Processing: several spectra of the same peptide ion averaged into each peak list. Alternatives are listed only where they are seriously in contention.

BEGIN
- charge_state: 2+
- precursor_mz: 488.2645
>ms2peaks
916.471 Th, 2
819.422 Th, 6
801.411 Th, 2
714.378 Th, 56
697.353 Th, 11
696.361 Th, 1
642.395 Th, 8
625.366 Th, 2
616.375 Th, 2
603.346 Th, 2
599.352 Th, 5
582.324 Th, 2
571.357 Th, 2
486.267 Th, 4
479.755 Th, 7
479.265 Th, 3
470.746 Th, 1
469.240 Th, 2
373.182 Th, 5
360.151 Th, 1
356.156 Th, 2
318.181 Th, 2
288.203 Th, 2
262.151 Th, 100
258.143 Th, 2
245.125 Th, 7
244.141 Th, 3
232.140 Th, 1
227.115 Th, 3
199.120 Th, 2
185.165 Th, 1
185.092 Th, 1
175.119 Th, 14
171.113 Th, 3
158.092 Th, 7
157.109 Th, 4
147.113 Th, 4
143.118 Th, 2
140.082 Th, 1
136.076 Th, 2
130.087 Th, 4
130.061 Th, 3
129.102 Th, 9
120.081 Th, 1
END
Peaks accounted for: y1 +R at 175.12 | y2 +S at 262.15 | y5 +LLD at 603.35 | y7 +SE at 819.42 | b2 +RS at 244.14 | b3 +E at 373.18 | b4 +L at 486.27 | b5 +L at 599.35 | b6 +D at 714.38 | b7 +S at 801.41 | y1-H2O at 157.11 | y1-NH3 at 158.09 | y2-NH3 at 245.13 | y3-NH3 at 360.15 | b2-NH3 at 227.12 | b3-NH3 at 356.16 | b4-NH3 at 469.24 | b5-NH3 at 582.32 | b6-H2O at 696.36 | b6-NH3 at 697.35 | a5 at 571.36 | precursor-H2O^2 at 479.27 | precursor-NH3^2 at 479.76
Peptide candidates: {"RSELLDSR": 0.99}
Modified residues: none; Molecular formula: C39H70N14O15; Theoretical neutral mass: 974.5145 Da; Intensity explained: 82%; Backbone bonds with an ion: 7 of 7

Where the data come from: Source species: Escherichia coli. Fragmentation used: HCD.